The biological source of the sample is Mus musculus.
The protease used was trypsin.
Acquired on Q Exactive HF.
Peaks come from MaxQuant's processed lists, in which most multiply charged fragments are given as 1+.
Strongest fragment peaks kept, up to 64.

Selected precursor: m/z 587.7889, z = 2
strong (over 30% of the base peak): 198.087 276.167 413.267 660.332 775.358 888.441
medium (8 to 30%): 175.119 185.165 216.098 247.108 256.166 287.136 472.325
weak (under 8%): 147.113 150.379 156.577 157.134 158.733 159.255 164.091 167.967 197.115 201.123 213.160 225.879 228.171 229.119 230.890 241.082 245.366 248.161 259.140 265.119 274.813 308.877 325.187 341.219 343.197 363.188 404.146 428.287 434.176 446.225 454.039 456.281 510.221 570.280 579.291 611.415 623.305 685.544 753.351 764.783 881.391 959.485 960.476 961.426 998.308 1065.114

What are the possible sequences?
{"GSAALDAPTDTR": "99%"}

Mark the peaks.
175.119: y1
198.087: b3-H2O
201.123: int LD-CO
216.098: b3
229.119: int LD
256.166: int AAL
259.140: y2-NH3
276.167: y2
287.136: b4
343.197: int SAAL
660.332: y6
775.358: y7
888.441: y8
959.485: y9

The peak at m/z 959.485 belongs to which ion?
You are looking at y9 at m/z 959.485, which corresponds to the last 9 residues (ALDAPTDTR), charge 1+.

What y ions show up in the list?
y1, y2, y6, y7, y8 and y9.

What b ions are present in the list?
b3 and b4.

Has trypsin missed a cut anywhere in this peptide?
No, none.